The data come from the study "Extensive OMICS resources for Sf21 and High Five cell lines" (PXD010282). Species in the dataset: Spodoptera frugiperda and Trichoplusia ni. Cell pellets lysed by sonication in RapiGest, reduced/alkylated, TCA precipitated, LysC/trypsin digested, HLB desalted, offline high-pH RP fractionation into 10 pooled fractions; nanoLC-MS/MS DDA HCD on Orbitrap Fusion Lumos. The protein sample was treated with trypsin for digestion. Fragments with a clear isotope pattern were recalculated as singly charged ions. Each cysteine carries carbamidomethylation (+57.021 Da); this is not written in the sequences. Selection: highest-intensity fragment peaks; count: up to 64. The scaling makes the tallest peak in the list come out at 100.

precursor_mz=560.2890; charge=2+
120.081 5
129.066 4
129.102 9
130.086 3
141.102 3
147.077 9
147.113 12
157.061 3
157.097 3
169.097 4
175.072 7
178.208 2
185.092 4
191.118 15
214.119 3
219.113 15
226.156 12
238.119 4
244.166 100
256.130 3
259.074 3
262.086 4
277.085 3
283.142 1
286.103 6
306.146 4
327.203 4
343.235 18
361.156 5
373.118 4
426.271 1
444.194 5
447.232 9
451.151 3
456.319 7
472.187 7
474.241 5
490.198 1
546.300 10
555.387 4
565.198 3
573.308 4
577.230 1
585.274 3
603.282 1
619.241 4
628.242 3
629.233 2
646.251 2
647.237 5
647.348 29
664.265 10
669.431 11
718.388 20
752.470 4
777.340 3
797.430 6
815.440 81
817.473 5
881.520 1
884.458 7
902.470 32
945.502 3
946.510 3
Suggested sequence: SSEM[+15.9949]NVLVPK
ID confidence: confident
Elemental formula: C47H82N12O17S | Monoisotopic mass: 1118.5642 Da | Mass error: -0.6 ppm | Explained intensity: 45% | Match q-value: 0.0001
Fragment annotation:
| m/z | ion |
|---|---|
| 147.113 | y1 |
| 244.166 | y2 |
| 343.235 | y3 |
| 456.319 | y4 |
| 555.387 | y5 |
| 669.431 | y6 |
| 945.502 | y8 |
| 175.072 | b2 |
| 451.151 | b4 |
| 565.198 | b5 |
| 664.265 | b6 |
| 777.340 | b7 |
| 129.102 | y1-H2O |
| 130.086 | y1-NH3 |
| 226.156 | y2-H2O |
| 752.470 | y7-CH4SO |
| 157.061 | b2-H2O |
| 286.103 | b3-H2O |
| 646.251 | b6-H2O |
| 647.237 | b6-NH3 |
| 147.077 | a2 |
| 327.203 | internal NVL |
| 361.156 | internal M[+15.9949]NV |
| 426.271 | internal NVLV |
| 474.241 | internal M[+15.9949]NVL |
| 490.198 | internal EM[+15.9949]NV |
| 946.510 | y8 iso1 |